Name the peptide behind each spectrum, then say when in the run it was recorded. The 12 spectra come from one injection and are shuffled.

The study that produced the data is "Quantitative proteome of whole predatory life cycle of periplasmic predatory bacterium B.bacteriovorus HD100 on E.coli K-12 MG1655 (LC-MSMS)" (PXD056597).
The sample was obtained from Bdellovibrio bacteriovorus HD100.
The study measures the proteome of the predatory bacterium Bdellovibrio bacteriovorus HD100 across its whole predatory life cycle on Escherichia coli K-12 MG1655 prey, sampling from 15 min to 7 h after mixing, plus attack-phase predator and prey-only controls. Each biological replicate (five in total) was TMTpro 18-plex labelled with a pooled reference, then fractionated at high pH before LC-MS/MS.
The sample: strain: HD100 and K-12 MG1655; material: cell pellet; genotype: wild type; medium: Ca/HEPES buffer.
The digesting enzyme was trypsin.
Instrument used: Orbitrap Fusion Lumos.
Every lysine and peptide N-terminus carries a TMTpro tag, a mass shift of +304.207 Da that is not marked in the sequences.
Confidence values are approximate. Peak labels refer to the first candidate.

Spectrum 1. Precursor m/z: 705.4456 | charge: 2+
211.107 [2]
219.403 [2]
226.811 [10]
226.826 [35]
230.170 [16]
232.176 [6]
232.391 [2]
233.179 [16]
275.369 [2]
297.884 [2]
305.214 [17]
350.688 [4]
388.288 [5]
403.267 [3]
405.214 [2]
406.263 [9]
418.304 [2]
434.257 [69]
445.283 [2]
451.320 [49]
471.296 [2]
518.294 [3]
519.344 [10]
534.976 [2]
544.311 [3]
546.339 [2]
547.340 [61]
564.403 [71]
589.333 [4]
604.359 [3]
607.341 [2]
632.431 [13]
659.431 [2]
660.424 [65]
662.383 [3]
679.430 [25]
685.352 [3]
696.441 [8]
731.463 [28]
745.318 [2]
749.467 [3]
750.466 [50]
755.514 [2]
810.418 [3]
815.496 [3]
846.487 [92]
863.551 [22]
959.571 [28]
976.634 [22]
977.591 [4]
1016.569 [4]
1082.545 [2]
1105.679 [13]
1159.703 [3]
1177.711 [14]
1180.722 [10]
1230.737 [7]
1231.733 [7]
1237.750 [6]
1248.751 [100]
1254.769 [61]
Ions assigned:
ion	m/z
y1 +K	451.320
y2 +L	564.403
y3 +D	679.430
y4 +A	750.466
y5 +I	863.551
y6 +L	976.634
b1 +E	434.257
b2 +L	547.340
b3 +I	660.424
b4 +A	731.463
b5 +D	846.487
b6 +L	959.571
a1	406.263
a2	519.344
a3	632.431
p-H2O 2+	696.441
whole tag	305.214
Match: ELIADLK
Conf.: 0.99
RT: 74.6 min

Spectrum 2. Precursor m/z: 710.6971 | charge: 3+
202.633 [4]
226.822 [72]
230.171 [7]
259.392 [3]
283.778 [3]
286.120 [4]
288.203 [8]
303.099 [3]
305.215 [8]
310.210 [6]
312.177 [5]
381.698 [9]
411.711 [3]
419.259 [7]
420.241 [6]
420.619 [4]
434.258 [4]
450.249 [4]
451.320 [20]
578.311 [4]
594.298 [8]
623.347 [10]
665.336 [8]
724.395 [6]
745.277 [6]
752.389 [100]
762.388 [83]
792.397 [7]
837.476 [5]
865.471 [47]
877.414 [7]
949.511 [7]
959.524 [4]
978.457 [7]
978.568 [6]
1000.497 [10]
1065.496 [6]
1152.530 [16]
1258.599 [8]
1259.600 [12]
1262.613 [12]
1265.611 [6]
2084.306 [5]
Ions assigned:
ion	m/z
y3 +FQR	450.249
y5 +GS	594.298
y6 +A	665.336
y7 +P	762.388
y7 2+	381.698
y8 +D	877.414
y9 +T	978.457
y10 +S	1065.496
y11 +S	1152.530
y12 +I	1265.611
b1 +N	419.259
b3 +FG	623.347
b4 +E	752.389
b5 +I	865.471
a4	724.395
a5	837.476
whole tag	305.215
Match: NFGEIISSTDPAGSFQR
Conf.: 0.99
RT: 77.1 min

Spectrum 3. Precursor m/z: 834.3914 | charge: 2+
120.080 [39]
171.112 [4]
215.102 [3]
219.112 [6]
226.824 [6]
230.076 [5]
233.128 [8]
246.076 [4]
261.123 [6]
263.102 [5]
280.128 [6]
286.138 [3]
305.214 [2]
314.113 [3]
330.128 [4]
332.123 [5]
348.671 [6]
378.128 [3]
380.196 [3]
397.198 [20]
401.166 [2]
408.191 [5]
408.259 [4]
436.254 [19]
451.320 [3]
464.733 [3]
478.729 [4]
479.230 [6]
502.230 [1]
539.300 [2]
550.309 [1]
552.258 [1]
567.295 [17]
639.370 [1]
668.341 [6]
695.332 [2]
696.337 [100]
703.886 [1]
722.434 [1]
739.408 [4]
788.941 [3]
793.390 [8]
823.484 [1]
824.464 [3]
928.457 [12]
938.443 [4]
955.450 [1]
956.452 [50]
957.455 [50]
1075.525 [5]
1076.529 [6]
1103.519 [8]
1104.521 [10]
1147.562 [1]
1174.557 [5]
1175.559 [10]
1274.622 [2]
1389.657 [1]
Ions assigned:
ion	m/z
y2 +NF	280.128
b1 +M	436.254
b2 +M	567.295
b3 +E	696.337
b4 +P	793.390
b5 +Y	956.452
b6 +F	1103.519
b7 +A	1174.557
y2-NH3	263.102
y3-NH3	378.128
b5-H2O	938.443
a1	408.259
a2	539.300
a3	668.341
a5	928.457
a6	1075.525
int(AV)	171.112
int(VD)	215.102
int(FA)	219.112
int(DN)	230.076
int(PY-CO)	233.128
int(PY)	261.123
int(AVD)	286.138
int(PYF)	408.191
int(PYFA)	479.230
immonium F	120.080
whole tag	305.214
b5 iso1	957.455
a6 iso1	1076.529
b6 iso1	1104.521
Match: MMEPYFAVDNF
Conf.: 0.99
RT: 90.5 min

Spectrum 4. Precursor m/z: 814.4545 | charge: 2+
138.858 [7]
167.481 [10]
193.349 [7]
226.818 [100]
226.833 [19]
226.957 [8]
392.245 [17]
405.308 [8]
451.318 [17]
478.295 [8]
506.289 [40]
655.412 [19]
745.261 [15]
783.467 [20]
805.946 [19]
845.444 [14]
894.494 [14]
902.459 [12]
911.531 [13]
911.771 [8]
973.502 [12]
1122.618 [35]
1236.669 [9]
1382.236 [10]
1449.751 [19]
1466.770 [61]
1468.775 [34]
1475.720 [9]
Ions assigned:
ion	m/z
y1 +K	451.318
y3 +GF	655.412
y5 +GA	783.467
y6 +Q	911.531
y8 +PN	1122.618
y9 +N	1236.669
b1 +S	392.245
b2 +N	506.289
b5 +PNQ	845.444
b6 +G	902.459
b7 +A	973.502
y6-NH3	894.494
a2	478.295
p-NH3 2+	805.946
Match: SNPNQGAGFK
Conf.: 0.99
RT: 44.2 min

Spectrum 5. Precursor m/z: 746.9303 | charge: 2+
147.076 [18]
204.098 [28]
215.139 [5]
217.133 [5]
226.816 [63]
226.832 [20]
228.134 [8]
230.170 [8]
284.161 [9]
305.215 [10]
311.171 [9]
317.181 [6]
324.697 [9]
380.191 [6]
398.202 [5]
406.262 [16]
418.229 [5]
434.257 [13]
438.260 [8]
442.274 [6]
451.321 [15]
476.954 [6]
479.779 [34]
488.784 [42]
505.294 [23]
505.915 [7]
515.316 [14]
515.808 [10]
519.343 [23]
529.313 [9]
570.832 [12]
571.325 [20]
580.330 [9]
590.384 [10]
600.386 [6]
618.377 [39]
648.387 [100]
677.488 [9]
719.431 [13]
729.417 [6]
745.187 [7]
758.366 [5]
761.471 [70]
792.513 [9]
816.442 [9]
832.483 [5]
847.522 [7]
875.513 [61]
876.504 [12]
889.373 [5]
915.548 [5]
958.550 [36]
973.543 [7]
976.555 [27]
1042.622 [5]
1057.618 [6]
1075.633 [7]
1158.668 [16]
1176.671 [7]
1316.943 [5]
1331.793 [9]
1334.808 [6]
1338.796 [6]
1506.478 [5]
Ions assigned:
ion	m/z
y1 +Q	147.076
y2 +G	204.098
y3 +L	317.181
y4 +T	418.229
b1 +T	406.262
b2 +I	519.343
b3 +E	648.387
b4 +L	761.471
b5 +N	875.513
b6 +T	976.555
b7 +V	1075.633
b8 +T	1176.671
b6-H2O	958.550
b7-H2O	1057.618
b8-H2O	1158.668
a5	847.522
int(TL)	215.139
int(LN)	228.134
whole tag	305.215
Match: TIELNTVTLGQ
Conf.: 0.99
RT: 75.4 min

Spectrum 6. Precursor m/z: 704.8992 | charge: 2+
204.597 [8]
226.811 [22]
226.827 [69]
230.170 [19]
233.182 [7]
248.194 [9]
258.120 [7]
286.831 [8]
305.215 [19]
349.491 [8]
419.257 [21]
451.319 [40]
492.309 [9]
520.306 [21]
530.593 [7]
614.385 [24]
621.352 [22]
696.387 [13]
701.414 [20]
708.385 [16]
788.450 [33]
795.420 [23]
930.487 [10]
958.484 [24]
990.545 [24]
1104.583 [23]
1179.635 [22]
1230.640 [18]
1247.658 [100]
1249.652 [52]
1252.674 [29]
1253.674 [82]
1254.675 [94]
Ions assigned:
ion	m/z
y1 +K	451.319
y2 +Y	614.385
y3 +S	701.414
y4 +S	788.450
y6 +TT	990.545
b1 +N	419.257
b2 +T	520.306
b3 +T	621.352
b4 +S	708.385
b5 +S	795.420
b6 +Y	958.484
a2	492.309
a6	930.487
p-NH3 2+	696.387
whole tag	305.215
Match: NTTSSYK
Conf.: 0.99
RT: 37.6 min

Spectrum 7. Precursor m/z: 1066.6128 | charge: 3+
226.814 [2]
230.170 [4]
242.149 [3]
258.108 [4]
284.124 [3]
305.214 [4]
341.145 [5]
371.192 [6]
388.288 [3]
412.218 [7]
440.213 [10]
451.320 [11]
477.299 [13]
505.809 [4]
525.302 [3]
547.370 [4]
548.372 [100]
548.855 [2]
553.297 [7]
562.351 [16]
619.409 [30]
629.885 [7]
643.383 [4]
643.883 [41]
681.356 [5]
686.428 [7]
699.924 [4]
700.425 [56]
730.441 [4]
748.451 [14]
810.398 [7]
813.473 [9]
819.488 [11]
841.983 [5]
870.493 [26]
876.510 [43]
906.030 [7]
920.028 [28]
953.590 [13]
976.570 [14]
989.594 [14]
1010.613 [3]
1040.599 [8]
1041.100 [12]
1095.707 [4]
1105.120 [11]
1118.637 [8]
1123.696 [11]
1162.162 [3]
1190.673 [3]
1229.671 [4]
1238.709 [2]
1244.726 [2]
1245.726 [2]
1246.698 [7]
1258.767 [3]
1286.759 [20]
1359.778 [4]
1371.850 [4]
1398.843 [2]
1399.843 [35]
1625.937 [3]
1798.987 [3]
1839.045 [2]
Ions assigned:
ion	m/z
y1 +K	451.320
y2 +P	548.372
y3 +A	619.409
y4 +E	748.451
y5 +A	819.488
y6 +G	876.510
y7 +I	989.594
y8 +E	1118.637
y9 +Q	1246.698
y10 +I	1359.778
y15	1798.987
b3 +TKD	953.590
b3 2+	477.299
b4 +G	1010.613
b4 2+	505.809
b5 +I	1123.696
b5 2+	562.351
b6 +Y	1286.759
b6 2+	643.883
b7 +L	1399.843
b7 2+	700.425
b9 +PE	1625.937
b9 2+	813.473
b10 2+ +G	841.983
b11 2+ +G	870.493
b12 +V	1839.045
b12 2+	920.028
b13 2+ +I	976.570
b14 2+ +Q	1040.599
b15 2+ +E	1105.120
y4-H2O	730.441
y9-NH3	1229.671
a5	1095.707
a6	1258.767
a7	1371.850
int(IQ)	242.149
int(QE)	258.108
int(PEG)	284.124
int(PEGG)	341.145
int(IQE)	371.192
int(PEGGV)	440.213
int(PEGGVI)	553.297
whole tag	305.214
b14 2+ iso1	1041.100
Match: TKDGIYLPEGGVIQEIGAEAPK
Conf.: 0.99
RT: 82.1 min

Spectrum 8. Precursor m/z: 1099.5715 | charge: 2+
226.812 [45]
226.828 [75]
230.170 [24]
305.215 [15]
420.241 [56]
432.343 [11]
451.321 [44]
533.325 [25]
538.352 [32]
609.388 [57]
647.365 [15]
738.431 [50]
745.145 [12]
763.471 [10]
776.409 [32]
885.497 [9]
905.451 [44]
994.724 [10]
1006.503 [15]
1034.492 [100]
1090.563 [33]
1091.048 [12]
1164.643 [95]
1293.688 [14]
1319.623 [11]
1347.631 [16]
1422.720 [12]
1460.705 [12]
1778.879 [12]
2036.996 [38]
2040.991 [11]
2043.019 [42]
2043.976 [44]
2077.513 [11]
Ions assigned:
ion	m/z
y1 +K	451.321
y2 +S	538.352
y3 +A	609.388
y4 +E	738.431
y8	1164.643
y9 +E	1293.688
y10 +E	1422.720
y13 +LNE	1778.879
b1 +D	420.241
b2 +L	533.325
b3 +N	647.365
b4 +E	776.409
b5 +E	905.451
b6 +E	1034.492
b9 +PSE	1347.631
b10 +I	1460.705
a6	1006.503
a9	1319.623
p-H2O 2+	1090.563
p-NH3 2+	1091.048
whole tag	305.215
Match: DLNEEEPSEIEASK
Conf.: 0.99
RT: 56.6 min

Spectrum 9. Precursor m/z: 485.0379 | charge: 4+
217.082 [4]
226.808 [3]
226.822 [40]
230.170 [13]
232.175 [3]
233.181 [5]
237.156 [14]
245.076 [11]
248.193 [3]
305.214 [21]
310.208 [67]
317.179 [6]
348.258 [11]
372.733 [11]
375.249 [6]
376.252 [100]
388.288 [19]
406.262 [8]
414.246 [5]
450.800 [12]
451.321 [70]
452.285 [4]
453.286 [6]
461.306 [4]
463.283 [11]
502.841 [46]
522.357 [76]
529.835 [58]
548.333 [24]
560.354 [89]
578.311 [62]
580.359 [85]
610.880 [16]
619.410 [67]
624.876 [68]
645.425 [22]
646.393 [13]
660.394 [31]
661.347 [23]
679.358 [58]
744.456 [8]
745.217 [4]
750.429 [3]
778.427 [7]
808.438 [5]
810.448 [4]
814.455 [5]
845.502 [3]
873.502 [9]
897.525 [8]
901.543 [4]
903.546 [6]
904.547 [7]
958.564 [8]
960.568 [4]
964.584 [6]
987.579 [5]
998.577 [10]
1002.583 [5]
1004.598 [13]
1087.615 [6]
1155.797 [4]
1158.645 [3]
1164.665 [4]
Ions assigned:
ion	m/z
y1 +K	451.321
y3 +PP	645.425
y5 2+ +VR	450.800
y7 2+ +GT	529.835
y8 2+ +T	580.359
b1 +T	406.262
b2 +G	463.283
b3 +D	578.311
b4 +T	679.358
b5 +V	778.427
b4-H2O	661.347
a5	750.429
int(GTVR)	414.246
whole tag	305.214
Match: TGDTVTGTVRPPK
Conf.: 0.99
RT: 46.4 min

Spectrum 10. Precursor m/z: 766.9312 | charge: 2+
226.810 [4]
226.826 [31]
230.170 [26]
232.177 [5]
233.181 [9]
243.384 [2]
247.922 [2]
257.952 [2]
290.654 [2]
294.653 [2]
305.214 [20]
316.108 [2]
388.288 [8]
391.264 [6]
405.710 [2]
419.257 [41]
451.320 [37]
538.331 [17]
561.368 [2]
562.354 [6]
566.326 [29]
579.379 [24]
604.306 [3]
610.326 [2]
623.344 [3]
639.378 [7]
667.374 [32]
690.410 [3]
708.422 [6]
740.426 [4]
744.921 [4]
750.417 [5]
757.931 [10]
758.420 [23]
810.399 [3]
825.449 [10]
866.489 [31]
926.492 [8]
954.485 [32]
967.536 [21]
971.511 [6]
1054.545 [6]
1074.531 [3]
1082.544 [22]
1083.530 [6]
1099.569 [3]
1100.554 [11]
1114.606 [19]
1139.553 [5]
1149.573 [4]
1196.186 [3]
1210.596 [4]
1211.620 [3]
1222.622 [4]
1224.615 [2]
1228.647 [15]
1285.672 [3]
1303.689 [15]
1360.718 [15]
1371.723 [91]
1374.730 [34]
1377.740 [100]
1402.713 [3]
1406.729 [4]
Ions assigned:
ion	m/z
y1 +K	451.320
y2 +Q	579.379
y3 +E	708.422
y5 +TG	866.489
y6 +T	967.536
y7 +F	1114.606
b1 +N	419.257
b2 +F	566.326
b3 +T	667.374
b5 +TG	825.449
b6 +E	954.485
b7 +Q	1082.544
y2-H2O	561.368
y2-NH3	562.354
y3-H2O	690.410
b4-H2O	750.417
a1	391.264
a2	538.331
a3	639.378
a6	926.492
a7	1054.545
p-H2O 2+	757.931
p-NH3 2+	758.420
whole tag	305.214
Match: NFTTGEQK
Conf.: 0.99
RT: 46.2 min

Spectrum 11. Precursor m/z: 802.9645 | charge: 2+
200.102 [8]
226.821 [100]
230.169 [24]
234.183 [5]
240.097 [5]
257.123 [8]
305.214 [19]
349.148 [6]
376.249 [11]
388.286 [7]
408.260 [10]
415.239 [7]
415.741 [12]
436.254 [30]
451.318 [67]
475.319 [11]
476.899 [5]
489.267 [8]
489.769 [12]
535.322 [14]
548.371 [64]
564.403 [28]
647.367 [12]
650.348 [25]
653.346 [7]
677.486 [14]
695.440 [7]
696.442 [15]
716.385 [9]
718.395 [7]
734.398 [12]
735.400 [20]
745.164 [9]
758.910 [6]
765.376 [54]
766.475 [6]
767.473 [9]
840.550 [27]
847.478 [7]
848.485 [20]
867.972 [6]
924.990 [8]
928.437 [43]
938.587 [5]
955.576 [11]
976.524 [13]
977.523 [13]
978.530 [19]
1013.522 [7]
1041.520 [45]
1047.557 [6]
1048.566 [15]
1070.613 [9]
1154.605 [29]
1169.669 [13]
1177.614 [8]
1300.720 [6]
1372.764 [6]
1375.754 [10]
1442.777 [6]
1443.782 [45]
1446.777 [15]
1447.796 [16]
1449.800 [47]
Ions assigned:
ion	m/z
y1 +K	451.318
y2 +L	564.403
y3 +L	677.486
y4 +Y	840.550
y5 +D	955.576
y7 +VD	1169.669
b1 +M	436.254
b2 +V	535.322
b3 +D	650.348
b4 +D	765.376
b5 +Y	928.437
b6 +L	1041.520
b7 +L	1154.605
a1	408.260
a6	1013.522
whole tag	305.214
Match: MVDDYLLK
Conf.: 0.99
Probable second peptide in the scan: AVGDSLEAQQYGIAFPK [z=3] - b2 475.319, y2 548.371, b4 647.367, y3 695.440, b5 734.398, y4 766.475, b6 847.478, b7 976.524, b8 1047.557
RT: 78.6 min

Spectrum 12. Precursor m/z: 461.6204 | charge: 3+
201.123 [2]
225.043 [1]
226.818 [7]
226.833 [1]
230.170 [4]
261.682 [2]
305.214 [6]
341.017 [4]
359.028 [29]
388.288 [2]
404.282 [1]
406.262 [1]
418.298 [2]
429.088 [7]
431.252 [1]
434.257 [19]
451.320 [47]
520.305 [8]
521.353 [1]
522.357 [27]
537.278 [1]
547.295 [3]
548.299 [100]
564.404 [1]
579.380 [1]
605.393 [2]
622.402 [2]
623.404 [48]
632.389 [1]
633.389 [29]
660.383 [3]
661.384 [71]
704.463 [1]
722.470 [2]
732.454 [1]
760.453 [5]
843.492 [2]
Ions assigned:
ion	m/z
y1 +K	451.320
y2 +A	522.357
y2 2+	261.682
y3 +T	623.404
y4 +V	722.470
b1 +E	434.257
b2 +N	548.299
b3 +L	661.384
b4 +V	760.453
y3-H2O	605.393
y4-H2O	704.463
b5-H2O	843.492
a1	406.262
a2	520.305
a3	633.389
a4	732.454
int(VT)	201.123
whole tag	305.214
Match: ENLVTAK
Conf.: 0.99
RT: 52.8 min